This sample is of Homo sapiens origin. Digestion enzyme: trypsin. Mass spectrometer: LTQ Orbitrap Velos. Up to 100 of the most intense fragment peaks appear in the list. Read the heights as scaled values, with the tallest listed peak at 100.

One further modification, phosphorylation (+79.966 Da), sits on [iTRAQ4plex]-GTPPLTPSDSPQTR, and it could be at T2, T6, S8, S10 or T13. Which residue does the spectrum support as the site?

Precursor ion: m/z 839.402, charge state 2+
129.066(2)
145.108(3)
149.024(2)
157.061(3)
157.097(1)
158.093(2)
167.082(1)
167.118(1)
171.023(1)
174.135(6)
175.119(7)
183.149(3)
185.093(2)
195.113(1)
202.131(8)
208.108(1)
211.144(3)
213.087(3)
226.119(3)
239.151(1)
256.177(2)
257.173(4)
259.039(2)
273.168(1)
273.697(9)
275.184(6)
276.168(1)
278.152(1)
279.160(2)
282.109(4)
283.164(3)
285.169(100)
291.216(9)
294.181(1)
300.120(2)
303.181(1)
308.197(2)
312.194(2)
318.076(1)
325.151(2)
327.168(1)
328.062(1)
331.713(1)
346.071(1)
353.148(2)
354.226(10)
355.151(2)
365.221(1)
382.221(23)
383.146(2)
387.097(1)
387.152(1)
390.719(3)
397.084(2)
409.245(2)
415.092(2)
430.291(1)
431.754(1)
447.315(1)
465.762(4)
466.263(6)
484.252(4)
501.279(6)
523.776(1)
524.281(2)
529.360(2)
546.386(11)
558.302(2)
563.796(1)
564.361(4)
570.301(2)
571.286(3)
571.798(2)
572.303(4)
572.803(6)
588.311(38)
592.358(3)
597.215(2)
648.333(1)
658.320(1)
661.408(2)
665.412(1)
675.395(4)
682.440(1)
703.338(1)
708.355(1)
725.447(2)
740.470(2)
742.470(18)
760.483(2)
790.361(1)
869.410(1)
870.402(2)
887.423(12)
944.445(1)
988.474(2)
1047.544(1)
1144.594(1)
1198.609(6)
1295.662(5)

The site of modification is T2; the peptide is [iTRAQ4plex]-GT[Phospho]PPLTPSDSPQTR. Ion evidence (b(2) at 383.146, y(11) at 1198.609 and y(12) at 1295.662) fits T2, not T6. Supporting ion data: y(8) at 887.423, y(11) at 1198.609 and y(12) at 1295.662. Fit: T2, not S8. The fragment evidence, y(5) at 588.311, y(8) at 887.423 and y(11) at 1198.609, agrees with T2 but not with S10.

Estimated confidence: 99%
Assignments:
cleaved tag 145.108
int PS-CO 157.097
y(1)-NH3 158.093
int PS-H2O 167.082
int PP-CO 167.118
a(1) 174.135
y(1) 175.119
int PL-CO 183.149
int PS 185.093
int PP 195.113
b(1) 202.131
int PL 211.144
int PQ 226.119
y(2) 276.168
int PSD-H2O 282.109
b(2)-H3PO4 285.169
int PLT-H2O 294.181
int PSD 300.120
int PPL 308.197
int PLT 312.194
int PQT 327.168
a(2) 355.151
b(3)-H3PO4 382.221
b(2) 383.146
int PSDS 387.152
int PPLT 409.245
y(4)-NH3 484.252
y(4) 501.279
y(5)-H2O 570.301
y(5)-NH3 571.286
y(5) 588.311
b(5)-H3PO4 592.358
y(12)++ 648.333
y(6) 703.338
y(8)-H2O 869.410
y(8) 887.423
y(9) 988.474
y(11) 1198.609
y(12) 1295.662